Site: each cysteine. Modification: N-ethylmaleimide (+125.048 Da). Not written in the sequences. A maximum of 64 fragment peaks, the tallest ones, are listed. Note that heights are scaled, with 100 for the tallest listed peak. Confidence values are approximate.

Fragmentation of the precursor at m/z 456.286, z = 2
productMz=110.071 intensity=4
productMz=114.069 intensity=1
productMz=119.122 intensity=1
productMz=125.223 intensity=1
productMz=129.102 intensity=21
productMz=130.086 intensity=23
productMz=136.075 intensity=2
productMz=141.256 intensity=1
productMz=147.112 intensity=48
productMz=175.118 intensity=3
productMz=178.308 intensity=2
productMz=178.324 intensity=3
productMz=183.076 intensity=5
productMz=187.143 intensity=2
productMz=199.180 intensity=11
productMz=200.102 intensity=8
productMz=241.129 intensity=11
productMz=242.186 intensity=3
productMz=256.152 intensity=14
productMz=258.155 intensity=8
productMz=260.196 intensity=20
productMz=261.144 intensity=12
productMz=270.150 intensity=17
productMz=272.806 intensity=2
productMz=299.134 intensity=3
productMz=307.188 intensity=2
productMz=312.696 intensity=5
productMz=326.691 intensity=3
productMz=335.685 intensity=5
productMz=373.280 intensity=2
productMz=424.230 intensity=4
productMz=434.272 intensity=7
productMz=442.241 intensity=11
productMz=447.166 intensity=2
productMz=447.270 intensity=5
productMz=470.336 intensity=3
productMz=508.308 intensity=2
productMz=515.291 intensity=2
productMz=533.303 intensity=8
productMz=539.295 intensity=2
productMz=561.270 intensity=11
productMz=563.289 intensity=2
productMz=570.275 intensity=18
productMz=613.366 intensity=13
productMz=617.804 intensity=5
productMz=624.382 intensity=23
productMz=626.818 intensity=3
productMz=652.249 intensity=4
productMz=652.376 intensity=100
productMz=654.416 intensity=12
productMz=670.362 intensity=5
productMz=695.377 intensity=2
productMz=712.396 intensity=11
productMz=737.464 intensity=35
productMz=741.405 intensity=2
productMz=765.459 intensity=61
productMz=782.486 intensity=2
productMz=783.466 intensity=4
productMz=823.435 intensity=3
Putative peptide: TRPSPLIK (prob. 98%)
Mods: none
Chemical formula: C41H74N12O11
Calculated mass: 910.5600 Da
Intensity explained: 70%
Bonds covered: 5 of 7
Precursor neutral mass: 910.557 Da
Residues the ladder does not order: T1-R2, P3-S4
Ions assigned: {"y1-H2O": 129.10, "y1-NH3": 130.09, "y1": 147.11, "b2-NH3": 241.13, "y2-H2O": 242.19, "b2": 258.16, "y2": 260.20, "b5-H2O²⁺": 261.14, "b5²⁺": 270.15, "b6²⁺": 326.69, "y3": 373.28, "b4-H2O": 424.23, "b4": 442.24, "y4": 470.34, "internal PSPLI": 508.31, "b5": 539.30, "a6": 624.38, "b6": 652.38, "y6": 654.42, "a7": 737.46, "b7": 765.46}

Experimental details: Species listed for the study: Yarrowia lipolytica and Rhodotorula toruloides. Recorded for this sample: strain: IFO0880; material: cells; method: label-free data-dependent acquisition, Orbitrap Fusion Lumos. The peptides result from digestion with trypsin. Peptide fragmentation: HCD.